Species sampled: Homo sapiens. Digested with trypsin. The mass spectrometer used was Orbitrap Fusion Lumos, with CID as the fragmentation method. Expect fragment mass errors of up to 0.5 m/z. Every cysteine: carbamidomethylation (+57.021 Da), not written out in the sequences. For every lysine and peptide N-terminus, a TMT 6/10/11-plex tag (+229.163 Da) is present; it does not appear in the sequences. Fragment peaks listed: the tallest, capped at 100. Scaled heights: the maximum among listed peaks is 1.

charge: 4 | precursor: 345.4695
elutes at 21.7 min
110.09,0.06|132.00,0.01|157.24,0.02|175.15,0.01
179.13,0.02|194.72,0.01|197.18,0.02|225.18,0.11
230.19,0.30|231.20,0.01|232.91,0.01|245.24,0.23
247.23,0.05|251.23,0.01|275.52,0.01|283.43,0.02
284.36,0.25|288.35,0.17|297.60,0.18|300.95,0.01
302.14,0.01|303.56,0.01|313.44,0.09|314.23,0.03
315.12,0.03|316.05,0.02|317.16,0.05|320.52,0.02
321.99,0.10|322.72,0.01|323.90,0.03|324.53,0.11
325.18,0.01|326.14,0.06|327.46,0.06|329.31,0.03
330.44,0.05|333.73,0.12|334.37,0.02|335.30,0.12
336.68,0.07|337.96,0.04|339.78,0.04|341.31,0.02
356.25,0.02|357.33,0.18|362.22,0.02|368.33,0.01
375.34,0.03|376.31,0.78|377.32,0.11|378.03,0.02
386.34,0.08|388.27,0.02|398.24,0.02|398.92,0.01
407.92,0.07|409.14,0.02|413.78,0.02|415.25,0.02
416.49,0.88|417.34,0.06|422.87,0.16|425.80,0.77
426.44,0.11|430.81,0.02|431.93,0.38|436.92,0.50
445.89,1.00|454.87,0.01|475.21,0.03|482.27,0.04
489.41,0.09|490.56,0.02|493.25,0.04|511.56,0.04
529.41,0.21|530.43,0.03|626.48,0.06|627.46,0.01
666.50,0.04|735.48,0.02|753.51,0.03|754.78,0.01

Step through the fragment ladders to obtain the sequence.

Precursor: m/z 345.4695; charge: 4+; neutral mass: 1377.849 Da.

Beginning at water plus a proton (19.018), read the y ions from the C-terminus:
y1 376.31: +357.29 = K(+229.16)
y2 489.41: +113.10 = L/I
y3 626.48: +137.07 = H
What remains between the final y ion and the whole peptide (MH+)? 752.38 = residues not identified by this step

b series, reading in from the N-terminus, initial value a proton (1.007):
b1 317.16: +316.15 = S with the terminal +229.16
b2 416.49: +99.33 = V
b3 529.41: +112.92 = L/I
b4 666.50: +137.09 = H
b5 753.51: +87.01 = S
Subtracting water and the last b ion from MH+: 607.34 = residues not identified by this step

So the match is SVIHSHIK, and its mass works out to 1377.850 Da. Note that the steps do not separate L from I.

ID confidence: 99%
Ion assignments: 445.89 b6^2+ | 416.49 b2 | 376.31 y1 | 425.80 y5^2+ | 436.92 b6-H2O^2+ | 284.36 y5^3+ | 245.24 y2^2+ | 529.41 b3 | 297.60 b6^3+ | 357.33 y4^2+ | 333.73 b4^2+ | 335.30 b7^3+ | 321.99 y6^3+ | 489.41 y2 | 417.34 b2 M+1 | 110.09 immonium H | 626.48 y3 | 317.16 b1 | 482.27 y6^2+ | 666.50 b4 | 530.43 b3 M+1 | 753.51 b5 | 490.56 y2 M+1 | 627.46 y3 M+1